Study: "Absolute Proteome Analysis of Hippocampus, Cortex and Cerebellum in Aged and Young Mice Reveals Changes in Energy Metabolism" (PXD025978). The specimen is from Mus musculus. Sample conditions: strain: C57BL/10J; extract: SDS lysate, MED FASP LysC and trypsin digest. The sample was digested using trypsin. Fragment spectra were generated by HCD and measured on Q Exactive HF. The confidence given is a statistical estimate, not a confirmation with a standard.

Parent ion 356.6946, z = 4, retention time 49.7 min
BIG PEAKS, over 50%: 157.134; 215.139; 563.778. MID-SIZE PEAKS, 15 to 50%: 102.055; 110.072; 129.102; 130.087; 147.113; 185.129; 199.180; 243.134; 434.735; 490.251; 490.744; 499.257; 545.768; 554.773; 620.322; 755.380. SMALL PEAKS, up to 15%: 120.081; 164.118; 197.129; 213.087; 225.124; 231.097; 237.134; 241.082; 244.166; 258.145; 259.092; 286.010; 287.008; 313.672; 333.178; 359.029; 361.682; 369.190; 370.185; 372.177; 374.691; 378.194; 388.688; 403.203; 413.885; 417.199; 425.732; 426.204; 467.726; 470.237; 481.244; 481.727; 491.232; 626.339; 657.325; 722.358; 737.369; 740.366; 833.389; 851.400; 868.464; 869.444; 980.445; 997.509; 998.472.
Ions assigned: 147.113: y1; 333.178: y3; 470.237: y4; 626.339: y5; 313.672: y5++; 755.380: y6; 378.194: y6++; 868.464: y7; 434.735: y7++; 997.509: y8; 499.257: y8++; 563.778: y9++; 620.322: y10++; 413.885: y10+++; 185.129: b2; 129.102: y1-H2O; 130.087: y1-NH3; 258.145: y2-H2O; 737.369: y6-H2O; 369.190: y6-H2O++; 425.732: y7-H2O++; 490.251: y8-H2O++; 490.744: y8-NH3++; 554.773: y9-H2O++; 157.134: a2; 215.139: LE-CO internal; 225.124: LE-H2O internal; 231.097: EE-CO internal; 241.082: EE-H2O internal; 243.134: LE internal; 259.092: EE internal; 372.177: LEE internal; 102.055: immonium E; 110.072: immonium H
Peptide: ALLEEIERHGEK
Estimated confidence: 0.99
Modifications: none | Chemical formula: C61H102N18O21 | Error: +1.8 ppm | Matched intensity: 77% | Backbone bonds with an ion: 9 of 11 | From protein: Plectin (Plec, Q9QXS1) | Neutral mass: 1422.749 Da | Order not fixed by the main ion series: A1-L2, G10-E11